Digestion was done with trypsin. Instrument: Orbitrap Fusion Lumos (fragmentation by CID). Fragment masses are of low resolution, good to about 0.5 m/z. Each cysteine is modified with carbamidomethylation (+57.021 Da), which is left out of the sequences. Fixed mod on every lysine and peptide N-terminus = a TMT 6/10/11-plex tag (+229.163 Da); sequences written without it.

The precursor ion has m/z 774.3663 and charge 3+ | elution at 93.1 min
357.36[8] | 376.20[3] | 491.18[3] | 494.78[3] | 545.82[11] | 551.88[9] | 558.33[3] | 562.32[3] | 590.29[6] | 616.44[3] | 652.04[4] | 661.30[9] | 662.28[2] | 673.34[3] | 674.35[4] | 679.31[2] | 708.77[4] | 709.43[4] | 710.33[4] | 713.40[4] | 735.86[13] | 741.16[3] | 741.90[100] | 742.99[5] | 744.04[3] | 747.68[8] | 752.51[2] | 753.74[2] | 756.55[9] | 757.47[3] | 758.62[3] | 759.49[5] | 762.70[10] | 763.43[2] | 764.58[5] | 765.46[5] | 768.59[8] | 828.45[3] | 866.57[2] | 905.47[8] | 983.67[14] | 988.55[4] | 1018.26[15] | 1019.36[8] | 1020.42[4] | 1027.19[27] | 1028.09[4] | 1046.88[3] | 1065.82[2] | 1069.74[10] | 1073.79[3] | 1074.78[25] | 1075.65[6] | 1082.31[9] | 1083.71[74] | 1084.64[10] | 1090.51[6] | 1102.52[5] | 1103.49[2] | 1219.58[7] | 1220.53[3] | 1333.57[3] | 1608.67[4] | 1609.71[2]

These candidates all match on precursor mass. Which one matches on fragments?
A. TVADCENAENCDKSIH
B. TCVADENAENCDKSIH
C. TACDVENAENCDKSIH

Result: B, TCVADENAENCDKSIH. Totals of matched b and y ions: 19 for A, 23 for B and 20 for C.

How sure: 99%
Fragment ions:
713.40 → y4
357.36 → y4(2+)
828.45 → y5
988.55 → y6
494.78 → y6(2+)
1102.52 → y7
551.88 → y7(2+)
616.44 → y8(2+)
652.04 → y9(2+)
708.77 → y10(2+)
866.57 → y13(2+)
491.18 → b2
590.29 → b3
661.30 → b4
905.47 → b6
1090.51 → b8
545.82 → b8(2+)
1219.58 → b9
1333.57 → b10
747.68 → b11(2+)
1608.67 → b12
983.67 → b13(2+)
1027.19 → b14(2+)
1083.71 → b15(2+)
1074.78 → b15-H2O(2+)
562.32 → a3
1018.26 → b14-H2O(2+) or b14-NH3(2+)
662.28 → b4 isotope
1103.49 → y7 isotope
1220.53 → b9 isotope
1609.71 → b12 isotope